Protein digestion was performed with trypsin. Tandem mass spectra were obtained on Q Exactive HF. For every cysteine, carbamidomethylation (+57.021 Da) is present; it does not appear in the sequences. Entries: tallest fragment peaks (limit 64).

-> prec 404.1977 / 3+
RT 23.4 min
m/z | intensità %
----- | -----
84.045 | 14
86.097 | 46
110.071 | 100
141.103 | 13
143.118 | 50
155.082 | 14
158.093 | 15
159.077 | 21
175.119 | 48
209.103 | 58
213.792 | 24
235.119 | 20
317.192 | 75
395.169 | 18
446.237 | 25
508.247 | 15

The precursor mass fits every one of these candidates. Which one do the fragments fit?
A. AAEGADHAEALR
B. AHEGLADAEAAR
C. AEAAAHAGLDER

The answer is B, AHEGLADAEAAR.

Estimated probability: 0.99
Interpreted peaks: [(110.071, "H immonium"), (317.192, "y3"), (209.103, "b2"), (175.119, "y1"), (86.097, "L/I immonium"), (446.237, "y4"), (395.169, "b4"), (158.093, "y1-NH3"), (508.247, "b5"), (84.045, "E-H2O immonium")]